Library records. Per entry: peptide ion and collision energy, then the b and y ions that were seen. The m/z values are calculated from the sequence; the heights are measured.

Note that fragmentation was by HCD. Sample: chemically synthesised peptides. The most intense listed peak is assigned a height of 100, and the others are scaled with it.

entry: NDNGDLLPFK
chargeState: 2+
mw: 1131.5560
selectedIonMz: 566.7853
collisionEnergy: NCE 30
MZ: [147.113,230.077,294.181,344.120,391.234,401.142,504.318,516.168,617.402,629.253,732.429,742.337,789.451,903.493,1018.520]
relInt: [10,27,10,4,100,2,16,2,11,2,6,1,23,28,7]
ann: ["y1","b2","y2","b3","y3","b4","y4","b5","y5","b6","y6","b7","y7","y8","y9"]

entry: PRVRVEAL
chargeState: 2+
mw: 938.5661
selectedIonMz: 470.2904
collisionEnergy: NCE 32
MZ: [132.102,203.139,254.161,255.169,304.703,369.224,404.743,421.764,587.351,686.420]
relInt: [52,40,20,29,9,100,26,22,9,57]
ann: ["y1","y2","b2","b4 2+","b5 2+","b6 2+","b7 2+","y7 2+","y5","y6"]

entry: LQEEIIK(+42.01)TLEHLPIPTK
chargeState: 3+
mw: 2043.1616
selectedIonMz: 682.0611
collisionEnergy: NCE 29
MZ: [147.113,242.150,248.160,345.213,371.193,403.250,500.235,555.350,574.837,613.319,659.890,668.434,716.432,772.974,805.493,837.495,902.017,934.536,966.046,1047.620,1148.667,1318.773,1431.857]
relInt: [9,67,3,81,10,2,8,22,10,6,20,7,39,22,8,29,100,9,10,7,13,9,2]
ann: ["y1","b2","y2","y3","b3","y7 2+","b4","y5","y10 2+","b5","y11 2+","y6","y12 2+","y13 2+","y7","y14 2+","y15 2+","y8","y16 2+","y9","y10","y11","y12"]

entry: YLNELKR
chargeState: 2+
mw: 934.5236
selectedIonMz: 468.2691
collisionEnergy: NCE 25
MZ: [175.119,277.155,303.214,330.195,386.737,391.198,416.298,520.240,545.341,659.383,772.468]
relInt: [8,20,4,17,22,3,9,2,12,100,16]
ann: ["y1","b2","y2","y5 2+","y6 2+","b3","y3","b4","y4","y5","y6"]

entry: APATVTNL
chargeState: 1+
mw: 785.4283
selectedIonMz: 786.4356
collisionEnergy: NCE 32
MZ: [169.097,240.134,341.182,347.193,440.250,655.341]
relInt: [53,36,100,23,60,30]
ann: ["b2","b3","b4","y3","b5","b7"]

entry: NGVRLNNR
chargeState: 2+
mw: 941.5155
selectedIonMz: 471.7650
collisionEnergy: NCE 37
MZ: [172.072,175.119,271.140,289.162,403.205,414.744,427.241,516.289,654.368,672.390,768.411]
relInt: [39,100,17,7,32,7,12,49,15,6,21]
ann: ["b2","y1","b3","y2","y3","y7 2+","b4","y4","b6","y5","b7"]